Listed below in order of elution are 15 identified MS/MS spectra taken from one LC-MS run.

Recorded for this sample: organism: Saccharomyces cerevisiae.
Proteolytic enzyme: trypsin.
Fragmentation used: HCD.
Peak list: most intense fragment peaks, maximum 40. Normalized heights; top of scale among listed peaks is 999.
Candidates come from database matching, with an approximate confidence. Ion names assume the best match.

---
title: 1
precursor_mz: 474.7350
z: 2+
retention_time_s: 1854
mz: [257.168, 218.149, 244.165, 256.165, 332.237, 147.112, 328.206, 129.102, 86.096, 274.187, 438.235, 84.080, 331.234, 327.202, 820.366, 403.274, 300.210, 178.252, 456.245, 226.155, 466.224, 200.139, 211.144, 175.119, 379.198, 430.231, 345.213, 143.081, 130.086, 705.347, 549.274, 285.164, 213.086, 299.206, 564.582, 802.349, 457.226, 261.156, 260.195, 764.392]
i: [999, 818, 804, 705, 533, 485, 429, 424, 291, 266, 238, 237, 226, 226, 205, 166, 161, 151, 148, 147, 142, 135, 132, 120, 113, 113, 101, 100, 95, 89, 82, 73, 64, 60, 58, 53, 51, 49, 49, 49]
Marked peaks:
147.11  y(1)
129.10  y(1)-H2O
86.10  imm. L/I
84.08  imm. K-NH3
820.37  y(7)
466.22  parent-NH3(2+)
130.09  y(1)-NH3
705.35  y(6)
802.35  b(7)
260.20  y(2)
Best match: KDDDNTLK
Chance of being right: 90%
Monoisotopic mass: 947.4560 Da | Intensity explained: 22% | Bonds covered: 4 of 7 | Precursor neutral mass: 947.455 Da | Order not fixed by the main ion series: D3-T6

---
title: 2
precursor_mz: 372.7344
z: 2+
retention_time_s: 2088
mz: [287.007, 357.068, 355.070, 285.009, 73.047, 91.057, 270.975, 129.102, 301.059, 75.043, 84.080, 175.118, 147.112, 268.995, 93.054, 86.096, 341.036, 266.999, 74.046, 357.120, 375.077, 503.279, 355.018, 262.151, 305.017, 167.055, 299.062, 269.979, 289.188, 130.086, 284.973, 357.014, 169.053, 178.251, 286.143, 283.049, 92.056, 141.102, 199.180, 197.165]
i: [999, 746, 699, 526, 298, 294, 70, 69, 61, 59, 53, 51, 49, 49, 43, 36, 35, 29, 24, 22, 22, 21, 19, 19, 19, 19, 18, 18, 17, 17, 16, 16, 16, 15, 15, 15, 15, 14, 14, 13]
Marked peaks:
129.10  y(1)-H2O
84.08  imm. K-NH3
147.11  y(1)
86.10  imm. L/I
503.28  y(5)
289.19  y(3)
130.09  y(1)-NH3
Best match: KIVDAAK
Chance of being right: 85%
Monoisotopic mass: 743.4541 Da | Intensity explained: 6% | Bonds covered: 3 of 6 | Precursor neutral mass: 743.454 Da | Order not fixed by the main ion series: K1-I2, V3-D4

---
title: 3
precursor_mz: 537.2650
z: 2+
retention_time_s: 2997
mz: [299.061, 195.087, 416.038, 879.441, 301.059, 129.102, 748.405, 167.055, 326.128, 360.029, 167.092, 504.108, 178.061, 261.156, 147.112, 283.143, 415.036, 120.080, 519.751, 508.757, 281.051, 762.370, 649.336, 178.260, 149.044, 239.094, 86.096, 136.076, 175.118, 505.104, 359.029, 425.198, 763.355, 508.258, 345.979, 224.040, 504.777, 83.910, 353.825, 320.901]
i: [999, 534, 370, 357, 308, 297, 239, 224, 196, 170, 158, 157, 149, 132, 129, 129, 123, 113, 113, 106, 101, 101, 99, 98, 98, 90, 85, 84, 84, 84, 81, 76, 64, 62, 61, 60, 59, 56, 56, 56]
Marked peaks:
195.09  b(2)
879.44  y(7)
129.10  y(1)-H2O
748.41  y(6)
326.13  b(3)
167.09  a(2)
261.16  y(2)
147.11  y(1)
508.76  y(8)(2+)
649.34  y(5)
86.10  imm. L/I
425.20  b(4)
Best match: GHMVC[+71.0371]TLNK
Chance of being right: 90%
Precursor neutral mass: 1072.515 Da

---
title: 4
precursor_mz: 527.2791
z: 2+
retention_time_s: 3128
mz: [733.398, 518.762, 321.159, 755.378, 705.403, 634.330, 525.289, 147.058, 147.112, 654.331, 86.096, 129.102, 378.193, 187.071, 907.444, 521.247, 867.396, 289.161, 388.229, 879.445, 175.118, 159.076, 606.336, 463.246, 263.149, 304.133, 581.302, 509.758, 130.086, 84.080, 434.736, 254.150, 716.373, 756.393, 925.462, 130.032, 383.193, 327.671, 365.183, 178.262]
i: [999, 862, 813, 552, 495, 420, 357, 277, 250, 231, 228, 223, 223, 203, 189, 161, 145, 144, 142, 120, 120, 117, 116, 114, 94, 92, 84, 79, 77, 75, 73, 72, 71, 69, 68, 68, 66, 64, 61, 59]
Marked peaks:
733.40  b(6)
518.76  parent-NH3(2+)
321.16  y(2)
705.40  a(6)
634.33  b(5)
147.11  y(1)
86.10  imm. L/I
129.10  y(1)-H2O
907.44  b(7)
521.25  b(4)
879.45  y(7)-H2O
606.34  a(5)
304.13  y(2)-NH3
130.09  y(1)-NH3
84.08  imm. K-NH3
716.37  b(6)-NH3
Best match: RYSNLVC[+71.0371]K
Chance of being right: 90%
Precursor neutral mass: 1052.544 Da

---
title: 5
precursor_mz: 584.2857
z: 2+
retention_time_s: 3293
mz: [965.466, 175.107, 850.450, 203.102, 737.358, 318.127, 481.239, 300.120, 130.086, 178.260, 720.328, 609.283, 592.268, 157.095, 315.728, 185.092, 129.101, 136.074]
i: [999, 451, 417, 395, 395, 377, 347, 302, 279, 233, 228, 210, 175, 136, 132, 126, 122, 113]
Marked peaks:
965.47  y(8)
175.11  a(2)
850.45  y(7)
203.10  b(2)
737.36  y(6)
318.13  b(3)
481.24  y(4)
300.12  b(3)-H2O
130.09  y(1)-NH3
720.33  y(6)-NH3
592.27  y(5)-NH3
185.09  b(2)-H2O
129.10  y(1)-H2O
136.07  imm. Y
Best match: TTDLQQYGNK
Chance of being right: 90%
Monoisotopic mass: 1166.5568 Da | Intensity explained: 87% | Bonds covered: 4 of 9 | Precursor neutral mass: 1166.557 Da | Order not fixed by the main ion series: Y7-K10

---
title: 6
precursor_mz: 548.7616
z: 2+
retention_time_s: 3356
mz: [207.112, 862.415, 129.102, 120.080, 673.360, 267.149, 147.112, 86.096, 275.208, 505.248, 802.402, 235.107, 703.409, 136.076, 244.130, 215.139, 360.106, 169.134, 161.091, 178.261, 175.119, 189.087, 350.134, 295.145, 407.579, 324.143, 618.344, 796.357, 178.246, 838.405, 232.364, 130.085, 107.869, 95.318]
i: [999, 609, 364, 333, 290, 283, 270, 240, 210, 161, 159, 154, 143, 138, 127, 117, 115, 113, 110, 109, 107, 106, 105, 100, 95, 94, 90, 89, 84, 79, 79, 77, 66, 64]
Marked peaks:
207.11  a(2)
862.42  y(7)
129.10  y(1)-H2O
120.08  imm. F
147.11  y(1)
86.10  imm. L/I
275.21  y(2)
505.25  y(8)(2+)
235.11  b(2)
244.13  internal-DK
360.11  internal-DED
350.13  b(3)
618.34  y(5)
130.09  y(1)-NH3
Best match: SFDEDIDKK
Chance of being right: 99%
Monoisotopic mass: 1095.5084 Da | Intensity explained: 61% | Bonds covered: 6 of 8 | Precursor neutral mass: 1095.509 Da | Order not fixed by the main ion series: D5-D7

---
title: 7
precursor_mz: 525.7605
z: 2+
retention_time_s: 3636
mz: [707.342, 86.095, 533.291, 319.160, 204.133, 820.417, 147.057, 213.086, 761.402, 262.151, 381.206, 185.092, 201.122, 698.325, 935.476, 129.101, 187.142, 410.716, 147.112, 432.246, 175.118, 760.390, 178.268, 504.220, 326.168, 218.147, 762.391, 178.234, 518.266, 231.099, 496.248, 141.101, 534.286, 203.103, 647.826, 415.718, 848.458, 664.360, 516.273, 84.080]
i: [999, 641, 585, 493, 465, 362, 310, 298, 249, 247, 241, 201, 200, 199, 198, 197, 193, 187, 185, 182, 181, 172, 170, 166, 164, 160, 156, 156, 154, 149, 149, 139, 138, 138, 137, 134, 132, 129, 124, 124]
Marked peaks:
707.34  y(6)
86.10  imm. L/I
533.29  y(5)
319.16  y(3)
204.13  y(2)
820.42  y(7)
213.09  b(2)-H2O
129.10  y(1)-H2O
410.72  y(7)(2+)
147.11  y(1)
432.25  y(4)
326.17  b(3)-H2O
231.10  b(2)
203.10  a(2)
516.27  y(5)-NH3
84.08  imm. K-NH3
Best match: ETIC[+71.0371]TIDGK
Chance of being right: 90%
Precursor neutral mass: 1049.506 Da

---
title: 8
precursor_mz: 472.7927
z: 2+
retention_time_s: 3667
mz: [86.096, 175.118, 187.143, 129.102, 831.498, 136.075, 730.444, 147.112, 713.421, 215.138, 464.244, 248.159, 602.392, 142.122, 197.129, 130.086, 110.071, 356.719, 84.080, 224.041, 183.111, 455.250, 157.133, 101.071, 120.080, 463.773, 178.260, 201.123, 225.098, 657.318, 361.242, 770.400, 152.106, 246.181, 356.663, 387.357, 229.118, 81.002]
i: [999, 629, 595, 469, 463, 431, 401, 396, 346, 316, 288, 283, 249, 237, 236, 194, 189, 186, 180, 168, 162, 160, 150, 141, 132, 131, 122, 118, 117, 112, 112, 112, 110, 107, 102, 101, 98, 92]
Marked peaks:
86.10  imm. L/I
187.14  a(2)
129.10  y(1)-H2O
831.50  y(7)
730.44  y(6)
147.11  y(1)
713.42  y(6)-NH3
215.14  b(2)
248.16  y(2)
602.39  y(5)
197.13  b(2)-H2O
130.09  y(1)-NH3
356.72  y(6)-H2O(2+)
84.08  imm. K-NH3
101.07  imm. Q
361.24  y(3)
Best match: LTQQLITK
Chance of being right: 99%
Monoisotopic mass: 943.5702 Da | Intensity explained: 59% | Bonds covered: 6 of 7 | Precursor neutral mass: 943.571 Da | Order not fixed by the main ion series: Q4-L5

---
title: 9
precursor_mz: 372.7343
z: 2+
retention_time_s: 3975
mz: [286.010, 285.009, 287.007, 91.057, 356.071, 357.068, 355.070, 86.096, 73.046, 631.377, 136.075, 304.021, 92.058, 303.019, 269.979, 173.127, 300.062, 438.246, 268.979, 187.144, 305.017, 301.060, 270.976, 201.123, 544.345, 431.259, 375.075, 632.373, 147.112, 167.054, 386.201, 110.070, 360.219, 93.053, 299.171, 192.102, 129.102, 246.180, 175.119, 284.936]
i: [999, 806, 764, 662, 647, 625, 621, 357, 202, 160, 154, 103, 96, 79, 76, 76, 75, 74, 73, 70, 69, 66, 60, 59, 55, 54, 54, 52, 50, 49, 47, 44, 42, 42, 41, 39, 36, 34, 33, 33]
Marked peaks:
86.10  imm. L/I
631.38  y(6)
173.13  a(2)
201.12  b(2)
544.35  y(5)
431.26  y(4)
147.11  y(1)
360.22  y(3)
129.10  y(1)-H2O
246.18  y(2)
Best match: ISLANVK
Chance of being right: 90%
Monoisotopic mass: 743.4541 Da | Intensity explained: 12% | Bonds covered: 6 of 6 | Precursor neutral mass: 743.454 Da | Order not fixed by the main ion series: none

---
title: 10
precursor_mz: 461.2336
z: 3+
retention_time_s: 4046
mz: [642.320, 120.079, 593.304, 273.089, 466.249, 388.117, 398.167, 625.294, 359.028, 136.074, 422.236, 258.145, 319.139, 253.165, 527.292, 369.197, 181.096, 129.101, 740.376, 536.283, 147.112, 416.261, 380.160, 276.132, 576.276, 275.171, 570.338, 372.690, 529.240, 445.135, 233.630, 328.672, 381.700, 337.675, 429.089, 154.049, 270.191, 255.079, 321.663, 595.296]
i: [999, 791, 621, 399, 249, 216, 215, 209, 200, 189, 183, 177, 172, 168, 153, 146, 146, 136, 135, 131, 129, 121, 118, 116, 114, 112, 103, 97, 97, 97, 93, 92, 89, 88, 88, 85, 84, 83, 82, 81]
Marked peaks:
642.32  b(5)
120.08  imm. F
593.30  y(5)
625.29  b(5)-NH3
422.24  y(3)
258.15  y(2)-NH3
319.14  internal-FGN
253.17  b(2)-NH3
527.29  b(4)
129.10  y(1)-H2O
740.38  y(6)
536.28  y(4)
147.11  y(1)
276.13  internal-FQ
576.28  y(5)-NH3
275.17  y(2)
270.19  b(2)
321.66  b(5)(2+)
Best match: IREQDFGNFQK
Chance of being right: 99%
Monoisotopic mass: 1380.6786 Da | Intensity explained: 59% | Bonds covered: 8 of 10 | Precursor neutral mass: 1380.679 Da | Order not fixed by the main ion series: I1-R2, E3-Q4

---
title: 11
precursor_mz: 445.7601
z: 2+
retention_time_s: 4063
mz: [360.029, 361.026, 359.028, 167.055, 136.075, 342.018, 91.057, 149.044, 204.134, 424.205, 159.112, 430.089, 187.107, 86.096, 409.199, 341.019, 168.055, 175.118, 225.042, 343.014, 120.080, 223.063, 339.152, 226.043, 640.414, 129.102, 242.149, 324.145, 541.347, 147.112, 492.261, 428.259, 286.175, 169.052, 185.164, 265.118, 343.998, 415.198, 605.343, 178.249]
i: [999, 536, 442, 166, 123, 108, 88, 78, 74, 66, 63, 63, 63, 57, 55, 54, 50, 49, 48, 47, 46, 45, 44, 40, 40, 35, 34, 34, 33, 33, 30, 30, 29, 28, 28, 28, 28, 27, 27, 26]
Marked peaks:
159.11  a(2)
187.11  b(2)
86.10  imm. L/I
175.12  y(1)
640.41  y(6)-CH4SO
541.35  y(5)-CH4SO
492.26  y(4)
428.26  y(4)-CH4SO
286.18  b(3)
605.34  y(5)
Best match: SVVIIGM(ox)R
Chance of being right: 90%
Monoisotopic mass: 889.5055 Da | Intensity explained: 11% | Bonds covered: 4 of 7 | Precursor neutral mass: 889.506 Da | Order not fixed by the main ion series: S1-V2, I5-M7

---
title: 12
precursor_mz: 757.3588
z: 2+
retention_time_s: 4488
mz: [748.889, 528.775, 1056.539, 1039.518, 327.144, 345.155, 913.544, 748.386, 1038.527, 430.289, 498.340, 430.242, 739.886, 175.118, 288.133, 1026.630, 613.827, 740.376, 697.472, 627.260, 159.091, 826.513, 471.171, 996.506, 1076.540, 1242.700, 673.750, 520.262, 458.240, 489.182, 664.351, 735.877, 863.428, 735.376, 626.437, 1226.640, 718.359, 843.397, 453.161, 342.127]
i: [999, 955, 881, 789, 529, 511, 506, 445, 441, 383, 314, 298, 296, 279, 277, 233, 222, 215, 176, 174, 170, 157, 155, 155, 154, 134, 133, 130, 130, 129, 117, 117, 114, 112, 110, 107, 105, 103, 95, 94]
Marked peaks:
175.12  y(1)
1076.54  y(9)
863.43  y(7)
Best match: DNAHNVTVDLEMR
Chance of being right: 90%
Monoisotopic mass: 1512.6991 Da | Intensity explained: 5% | Bonds covered: 3 of 12 | Precursor neutral mass: 1512.703 Da | Order not fixed by the main ion series: D1-H4, N5-V6, T7-M12

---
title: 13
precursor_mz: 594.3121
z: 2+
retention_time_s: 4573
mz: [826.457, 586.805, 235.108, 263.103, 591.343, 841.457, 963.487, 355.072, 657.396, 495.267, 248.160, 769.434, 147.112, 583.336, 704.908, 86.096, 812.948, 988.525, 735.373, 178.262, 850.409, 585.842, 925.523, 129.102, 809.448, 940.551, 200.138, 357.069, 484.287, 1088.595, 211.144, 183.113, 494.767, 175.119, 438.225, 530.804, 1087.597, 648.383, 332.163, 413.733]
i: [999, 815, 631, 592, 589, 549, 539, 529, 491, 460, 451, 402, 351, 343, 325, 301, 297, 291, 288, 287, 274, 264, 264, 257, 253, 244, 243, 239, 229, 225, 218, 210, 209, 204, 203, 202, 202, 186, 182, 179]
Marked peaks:
826.46  y(8)
235.11  a(2)
263.10  b(2)
769.43  y(7)
583.34  y(5)
86.10  imm. L/I
925.52  y(9)
175.12  y(1)
413.73  y(8)(2+)
Best match: DFVGSVTLGHR
Chance of being right: 99%
Monoisotopic mass: 1186.6095 Da | Intensity explained: 28% | Bonds covered: 5 of 10 | Precursor neutral mass: 1186.610 Da | Order not fixed by the main ion series: D1-F2, S5-V6, T7-H10

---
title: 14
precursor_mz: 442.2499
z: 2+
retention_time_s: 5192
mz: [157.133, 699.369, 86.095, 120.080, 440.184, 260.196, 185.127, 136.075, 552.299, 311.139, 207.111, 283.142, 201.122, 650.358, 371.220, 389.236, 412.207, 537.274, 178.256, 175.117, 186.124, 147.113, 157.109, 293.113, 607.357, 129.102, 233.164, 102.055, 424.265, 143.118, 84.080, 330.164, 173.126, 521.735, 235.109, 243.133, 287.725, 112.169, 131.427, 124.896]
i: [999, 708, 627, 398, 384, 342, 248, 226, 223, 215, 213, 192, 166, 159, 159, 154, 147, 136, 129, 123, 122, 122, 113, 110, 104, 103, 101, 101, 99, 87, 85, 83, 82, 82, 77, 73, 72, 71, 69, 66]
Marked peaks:
157.13  a(2)
699.37  y(5)
86.10  imm. L/I
120.08  imm. F
260.20  y(2)
185.13  b(2)
136.08  imm. Y
552.30  y(4)
311.14  internal-FY
283.14  internal-FY-CO
389.24  y(3)
147.11  y(1)
293.11  internal-YE
129.10  y(1)-H2O
102.06  imm. E
84.08  imm. K-NH3
243.13  internal-EI
Best match: ALFYEIK
Chance of being right: 98%
Monoisotopic mass: 882.4851 Da | Intensity explained: 63% | Bonds covered: 5 of 6 | Precursor neutral mass: 882.485 Da | Order not fixed by the main ion series: A1-L2

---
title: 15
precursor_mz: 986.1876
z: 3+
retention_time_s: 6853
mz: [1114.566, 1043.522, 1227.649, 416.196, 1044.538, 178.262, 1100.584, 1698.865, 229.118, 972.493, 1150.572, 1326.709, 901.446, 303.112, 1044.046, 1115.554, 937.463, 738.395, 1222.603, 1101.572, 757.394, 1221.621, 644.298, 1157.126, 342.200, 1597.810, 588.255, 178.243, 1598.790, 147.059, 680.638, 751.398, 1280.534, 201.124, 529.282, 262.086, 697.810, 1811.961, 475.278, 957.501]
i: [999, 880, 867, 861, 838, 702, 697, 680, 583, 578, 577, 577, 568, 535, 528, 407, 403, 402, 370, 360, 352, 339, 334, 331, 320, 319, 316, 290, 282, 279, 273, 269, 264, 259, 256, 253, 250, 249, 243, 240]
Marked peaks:
1114.57  y(10)
1043.52  y(9)
1227.65  y(11)
416.20  internal-IC[+71.0371]Q
1044.54  b(9)
1100.58  y(21)(2+)
1698.87  y(16)
229.12  b(2)
972.49  y(8)
1326.71  y(12)
901.45  y(7)
303.11  internal-C[+71.0371]Q
1044.05  y(20)(2+)
738.40  y(6)
757.39  b(6)
644.30  b(5)
1157.13  y(22)(2+)
342.20  b(3)
1597.81  y(15)
201.12  a(2)
529.28  internal-IIC[+71.0371]Q
1811.96  y(17)
957.50  b(8)
Best match: DIIC[+71.0371]QIISSTITGDVVLAAAYSHELPR
Chance of being right: 90%
Precursor neutral mass: 2955.541 Da